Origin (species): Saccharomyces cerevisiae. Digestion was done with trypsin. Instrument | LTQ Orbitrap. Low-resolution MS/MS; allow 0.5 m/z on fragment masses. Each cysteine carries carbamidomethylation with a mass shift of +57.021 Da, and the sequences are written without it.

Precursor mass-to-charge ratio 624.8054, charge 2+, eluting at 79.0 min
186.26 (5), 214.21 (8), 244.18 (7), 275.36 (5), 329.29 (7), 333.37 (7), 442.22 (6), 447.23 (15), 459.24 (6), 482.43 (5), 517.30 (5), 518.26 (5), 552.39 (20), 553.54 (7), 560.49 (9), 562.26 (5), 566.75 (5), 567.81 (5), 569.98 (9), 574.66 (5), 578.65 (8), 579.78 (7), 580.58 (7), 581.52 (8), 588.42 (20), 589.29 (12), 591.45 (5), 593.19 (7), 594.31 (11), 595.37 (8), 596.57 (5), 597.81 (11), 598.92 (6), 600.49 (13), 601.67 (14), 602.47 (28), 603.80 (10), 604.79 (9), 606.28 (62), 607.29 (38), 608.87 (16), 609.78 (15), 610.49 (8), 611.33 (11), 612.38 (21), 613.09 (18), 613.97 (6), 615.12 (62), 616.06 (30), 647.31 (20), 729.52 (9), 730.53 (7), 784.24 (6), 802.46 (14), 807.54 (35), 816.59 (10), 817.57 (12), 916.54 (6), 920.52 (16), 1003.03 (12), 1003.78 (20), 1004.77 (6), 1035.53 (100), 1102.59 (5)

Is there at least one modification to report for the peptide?
The answer is no.

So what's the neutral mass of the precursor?
Neutral mass: 1247.596 Da; formula: (m/z − 1.00728) × 2.

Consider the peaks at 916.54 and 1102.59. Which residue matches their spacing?
A gap of 186.05 fits tryptophan (W), residue mass 186.08.

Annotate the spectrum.
y2+ +WK (333.37); y3+ +N (447.23); y4+ +I (560.49); y5+ +S (647.31); y6+ +C (807.54); y7+ +L (920.52); y8+ +D (1035.53); y8++ (518.26); b2+ +NV (214.21); b3+ +D (329.29); b4+ +L (442.22); b5+ +C (602.47); b7+ +SI (802.46); b8+ +N (916.54); b9+ +W (1102.59); a2+ (186.26)

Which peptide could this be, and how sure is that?
NVDLCSINWK
Chance of being right: 99%

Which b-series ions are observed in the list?
b2, b3, b4, b5, b7, b8 and b9.

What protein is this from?
Putative flavin carrier protein 3 (FLC3, P53121), residues 93 to 102.

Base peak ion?
The peak at m/z 1035.53 comes from y8+, that is, the last 8 residues (DLCSINWK), charge 1+.

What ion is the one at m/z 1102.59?
It is b9+ at m/z 1102.59: the first 9 residues (NVDLCSINW), charge 1+.